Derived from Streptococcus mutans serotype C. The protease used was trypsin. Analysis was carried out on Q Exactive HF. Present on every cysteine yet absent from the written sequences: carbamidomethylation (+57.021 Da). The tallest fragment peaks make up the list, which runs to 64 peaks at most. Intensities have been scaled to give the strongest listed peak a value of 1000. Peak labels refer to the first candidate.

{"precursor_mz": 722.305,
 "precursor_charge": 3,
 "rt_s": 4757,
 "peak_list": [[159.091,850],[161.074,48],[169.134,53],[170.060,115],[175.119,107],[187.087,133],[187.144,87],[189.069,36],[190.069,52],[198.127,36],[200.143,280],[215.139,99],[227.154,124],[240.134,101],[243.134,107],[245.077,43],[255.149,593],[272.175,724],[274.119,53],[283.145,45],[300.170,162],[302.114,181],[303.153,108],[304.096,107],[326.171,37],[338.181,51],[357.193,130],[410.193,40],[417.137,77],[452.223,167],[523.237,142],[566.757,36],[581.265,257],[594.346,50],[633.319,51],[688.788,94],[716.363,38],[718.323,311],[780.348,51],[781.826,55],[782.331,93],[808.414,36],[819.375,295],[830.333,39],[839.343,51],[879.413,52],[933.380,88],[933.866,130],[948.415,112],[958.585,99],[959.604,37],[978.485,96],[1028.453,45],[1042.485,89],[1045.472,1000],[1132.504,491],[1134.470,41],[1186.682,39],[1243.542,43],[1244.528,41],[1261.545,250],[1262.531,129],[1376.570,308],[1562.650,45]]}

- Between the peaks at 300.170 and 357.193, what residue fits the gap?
  Taking the difference yields 57.023, in agreement with glycine (G), residue mass 57.021.

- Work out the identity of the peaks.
  y1 = 175.119 | y2 = 338.181 | y3 = 452.223 | y4 = 581.265 | y5 = 718.323 | y6 = 819.375 | y6 2+ = 410.193 | y7 = 948.415 | y8 = 1045.472 | y8 2+ = 523.237 | y9 = 1132.504 | y9 2+ = 566.757 | y10 = 1261.545 | y11 = 1376.570 | y11 2+ = 688.788 | y12 = 1562.650 | y12 2+ = 781.826 | y13 2+ = 839.343 | y15 2+ = 933.380 | b2 = 300.170 | b3 = 357.193 | y8-NH3 = 1028.453 | y10-H2O = 1243.542 | y10-NH3 = 1244.528 | y13-H2O 2+ = 830.333 | a2 = 272.175 | int GM-CO = 161.074 | int GM = 189.069 | int DE = 245.077 | int DW-CO = 274.119 | int DW = 302.114 | int GMD = 304.096 | int DWD = 417.137 | imm. W = 159.091 | y12 2+ M+1 = 782.331

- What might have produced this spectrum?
  #1 WLGMDWDESPETHENYR | 99%

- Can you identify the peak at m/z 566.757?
  The peak at m/z 566.757 is assigned to y9 2+, which represents the last 9 residues (SPETHENYR), charge 2+.

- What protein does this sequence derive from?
  Glutamate--tRNA ligase (gltX, Q8DVX9), residues 65 to 81.